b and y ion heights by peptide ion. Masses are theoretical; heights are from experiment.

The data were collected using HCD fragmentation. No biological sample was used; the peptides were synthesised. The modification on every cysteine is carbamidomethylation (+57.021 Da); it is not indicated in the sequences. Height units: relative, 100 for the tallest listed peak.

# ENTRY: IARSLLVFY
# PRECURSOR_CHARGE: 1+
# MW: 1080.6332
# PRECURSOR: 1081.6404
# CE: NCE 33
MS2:
185.128 (6) b2; 329.150 (11) y2; 341.230 (78) b3; 428.262 (32) b4; 541.346 (19) b5;
654.430 (51) b6; 753.498 (92) b7; 897.519 (21) y7; 900.567 (100) b8; 968.556 (8) y8

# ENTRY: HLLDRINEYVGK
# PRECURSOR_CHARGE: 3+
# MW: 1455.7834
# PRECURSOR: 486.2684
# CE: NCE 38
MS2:
147.113 (39) y1; 204.134 (87) y2; 251.150 (77) b2; 303.203 (14) y3; 318.185 (8) b5++;
364.234 (5) b3; 374.727 (3) b6++; 431.748 (30) b7++; 466.266 (5) y4; 479.261 (5) b4;
489.772 (3) y8++; 496.270 (100) b8++; 547.285 (2) y9++; 577.801 (23) b9++; 595.309 (4) y5;
603.828 (10) y10++; 627.336 (2) b10++; 635.362 (2) b5; 660.370 (9) y11++; 709.352 (2) y6;
748.446 (2) b6; 862.489 (6) b7; 991.532 (34) b8; 1154.595 (9) b9

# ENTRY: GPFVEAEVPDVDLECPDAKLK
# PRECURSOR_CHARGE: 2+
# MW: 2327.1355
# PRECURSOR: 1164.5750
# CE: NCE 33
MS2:
155.081 (16) b2; 260.197 (2) y2; 302.150 (39) b3; 388.292 (5) y3; 401.218 (22) b4;
459.329 (15) y4; 530.261 (20) b5; 601.298 (17) b6; 671.409 (32) y6; 730.341 (34) b7;
750.374 (5) y13++; 829.409 (23) b8; 831.439 (24) y7; 960.482 (9) y8; 1073.566 (24) y9;
1188.593 (12) y10; 1287.661 (12) y11; 1402.688 (5) y12; 1499.741 (100) y13; 1598.809 (10) y14;
1727.852 (2) y15; 1798.889 (2) y16

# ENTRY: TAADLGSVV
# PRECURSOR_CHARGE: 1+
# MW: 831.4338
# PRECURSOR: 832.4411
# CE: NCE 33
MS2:
173.092 (56) b2; 217.155 (6) y2; 244.129 (26) b3; 304.187 (2) y3; 359.156 (100) b4;
361.208 (2) y4; 472.240 (24) b5; 474.292 (3) y5; 529.262 (9) b6; 616.294 (12) b7;
715.362 (3) b8

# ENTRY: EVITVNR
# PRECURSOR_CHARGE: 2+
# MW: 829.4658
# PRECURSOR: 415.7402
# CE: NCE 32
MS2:
175.119 (12) y1; 229.118 (12) b2; 245.143 (1) y4++; 289.162 (16) y2; 388.230 (29) y3;
489.278 (100) y4; 602.362 (59) y5; 701.430 (2) y6

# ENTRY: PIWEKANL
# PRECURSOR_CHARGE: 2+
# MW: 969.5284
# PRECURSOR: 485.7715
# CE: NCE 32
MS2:
132.102 (42) y1; 159.095 (23) Imm-W; 211.144 (65) b2; 246.145 (10) y2; 397.223 (12) b3;
445.277 (69) y4; 526.266 (10) b4; 574.320 (40) y5; 725.398 (13) b6; 760.399 (100) y6;
873.483 (28) y7

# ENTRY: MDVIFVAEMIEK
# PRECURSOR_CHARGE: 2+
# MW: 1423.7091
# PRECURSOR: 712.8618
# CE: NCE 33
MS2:
147.113 (6) y1; 247.075 (100) b2; 276.155 (10) y2; 346.143 (91) b3; 389.239 (11) y3;
459.227 (9) b4; 520.280 (16) y4; 606.296 (3) b5; 649.323 (13) y5; 720.360 (37) y6;
819.428 (36) y7; 966.496 (73) y8; 1079.581 (26) y9; 1178.649 (6) y10; 1293.676 (6) y11

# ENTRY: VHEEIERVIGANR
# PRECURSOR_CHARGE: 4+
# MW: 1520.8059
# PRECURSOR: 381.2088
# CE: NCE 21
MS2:
175.119 (4) y1; 180.603 (4) y3++; 209.114 (4) y4++; 237.135 (14) b2; 248.114 (1) b4++;
289.162 (30) y2; 298.487 (3) b7+++; 305.510 (1) y8+++; 360.199 (17) y3; 366.177 (7) b3;
393.241 (12) y7++; 417.220 (60) y4; 447.227 (44) b7++; 457.762 (100) y8++; 474.920 (6) y12+++;
495.220 (38) b4; 496.762 (65) b8++; 514.304 (10) y9++; 530.305 (3) y5; 553.304 (5) b9++;
581.814 (26) b10++; 608.304 (3) b5

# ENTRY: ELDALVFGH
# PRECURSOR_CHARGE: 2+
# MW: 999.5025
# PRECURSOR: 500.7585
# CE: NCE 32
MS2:
156.077 (75) y1; 213.098 (78) y2; 243.134 (10) b2; 286.663 (2) y5++; 358.161 (6) b3;
360.167 (100) y3; 429.198 (6) b4; 459.235 (69) y4; 572.319 (35) y5; 643.356 (17) y6;
758.383 (33) y7; 871.467 (2) y8